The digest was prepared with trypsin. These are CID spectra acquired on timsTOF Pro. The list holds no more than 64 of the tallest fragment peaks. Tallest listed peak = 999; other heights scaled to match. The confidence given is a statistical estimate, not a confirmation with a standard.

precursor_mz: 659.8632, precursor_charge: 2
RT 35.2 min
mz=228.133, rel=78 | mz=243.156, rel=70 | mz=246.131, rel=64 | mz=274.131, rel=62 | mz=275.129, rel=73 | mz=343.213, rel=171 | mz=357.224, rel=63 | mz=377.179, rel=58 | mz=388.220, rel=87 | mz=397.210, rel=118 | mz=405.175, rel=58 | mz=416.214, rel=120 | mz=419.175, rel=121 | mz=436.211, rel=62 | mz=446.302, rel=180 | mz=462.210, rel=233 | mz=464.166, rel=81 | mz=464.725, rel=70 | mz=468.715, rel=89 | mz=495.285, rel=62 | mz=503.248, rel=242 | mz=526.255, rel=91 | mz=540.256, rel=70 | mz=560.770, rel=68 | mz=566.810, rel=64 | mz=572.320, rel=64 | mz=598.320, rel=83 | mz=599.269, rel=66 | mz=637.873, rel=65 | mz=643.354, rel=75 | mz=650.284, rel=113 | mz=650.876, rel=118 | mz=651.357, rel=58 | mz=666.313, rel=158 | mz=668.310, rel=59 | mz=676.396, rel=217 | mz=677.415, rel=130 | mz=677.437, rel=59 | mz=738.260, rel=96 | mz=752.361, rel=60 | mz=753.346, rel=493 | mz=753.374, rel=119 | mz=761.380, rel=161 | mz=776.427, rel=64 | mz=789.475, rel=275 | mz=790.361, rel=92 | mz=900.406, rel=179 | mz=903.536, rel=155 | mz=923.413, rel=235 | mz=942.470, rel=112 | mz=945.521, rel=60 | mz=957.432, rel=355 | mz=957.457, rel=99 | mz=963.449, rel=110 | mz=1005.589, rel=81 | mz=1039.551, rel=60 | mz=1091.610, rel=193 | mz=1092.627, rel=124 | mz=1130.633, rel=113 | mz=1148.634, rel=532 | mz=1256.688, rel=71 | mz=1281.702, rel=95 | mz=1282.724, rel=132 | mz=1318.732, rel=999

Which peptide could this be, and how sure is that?
1) (cam)-IGSTNITESIVK: fairly confident, 85%

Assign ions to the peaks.
* 446.302 = y4
* 676.396 = y6
* 789.475 = y7
* 903.536 = y8
* 1091.610 = y10
* 1148.634 = y11
* 228.133 = b2
* 416.214 = b4
* 643.354 = b6
* 1130.633 = y11-H2O
* 942.470 = b9-H2O
* 388.220 = a4
* 650.876 = p-H2O++
* 651.357 = p-NH3++
* 1318.732 = p

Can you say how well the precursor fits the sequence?
The error is -1.6 ppm, given a calculated m/z of 659.8643.

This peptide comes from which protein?
Small ribosomal subunit protein uS8c (rps8, P56801), residues 26 to 37.

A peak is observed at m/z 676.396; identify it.
The signal at m/z 676.396 corresponds to y6, namely the last 6 residues (TESIVK), charge 1+.